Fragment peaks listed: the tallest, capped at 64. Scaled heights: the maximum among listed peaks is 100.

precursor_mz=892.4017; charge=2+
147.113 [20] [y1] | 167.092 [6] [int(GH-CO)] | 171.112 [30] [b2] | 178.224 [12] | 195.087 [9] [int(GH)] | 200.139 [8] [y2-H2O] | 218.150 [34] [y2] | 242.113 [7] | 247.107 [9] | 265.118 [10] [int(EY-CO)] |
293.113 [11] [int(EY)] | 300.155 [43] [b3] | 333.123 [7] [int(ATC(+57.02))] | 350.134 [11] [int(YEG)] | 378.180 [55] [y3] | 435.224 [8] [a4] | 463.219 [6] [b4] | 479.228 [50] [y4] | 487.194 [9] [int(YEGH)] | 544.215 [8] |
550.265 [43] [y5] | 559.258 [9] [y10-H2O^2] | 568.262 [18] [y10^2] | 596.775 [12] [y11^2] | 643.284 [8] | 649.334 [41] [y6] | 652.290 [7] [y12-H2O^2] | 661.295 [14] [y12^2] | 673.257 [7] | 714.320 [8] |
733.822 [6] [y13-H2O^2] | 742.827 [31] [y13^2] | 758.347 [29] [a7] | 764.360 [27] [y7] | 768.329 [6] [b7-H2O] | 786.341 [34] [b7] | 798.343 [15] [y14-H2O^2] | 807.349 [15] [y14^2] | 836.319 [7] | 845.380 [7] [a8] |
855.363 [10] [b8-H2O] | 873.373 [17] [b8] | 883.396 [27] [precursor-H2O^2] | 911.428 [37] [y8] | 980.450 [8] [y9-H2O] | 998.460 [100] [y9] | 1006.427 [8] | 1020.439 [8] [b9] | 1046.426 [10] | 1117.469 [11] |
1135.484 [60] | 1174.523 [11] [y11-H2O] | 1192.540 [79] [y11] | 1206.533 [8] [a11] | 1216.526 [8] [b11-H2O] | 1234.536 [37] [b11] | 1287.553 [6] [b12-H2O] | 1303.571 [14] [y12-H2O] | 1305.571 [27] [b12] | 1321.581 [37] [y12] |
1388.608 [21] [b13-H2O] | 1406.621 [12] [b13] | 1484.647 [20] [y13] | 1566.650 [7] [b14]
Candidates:
1) GLEYEGHSFDVATC(+57.02)AK	99%
Observed mass: 1782.789 Da
Stretches of unproven order: G1-L2

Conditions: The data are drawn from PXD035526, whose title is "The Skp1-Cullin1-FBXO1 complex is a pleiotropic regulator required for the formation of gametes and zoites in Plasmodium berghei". The biological source of the sample is Plasmodium berghei anka. Conditions of this sample: strain: ANKA; extract: anti-HA co-immunoprecipitation.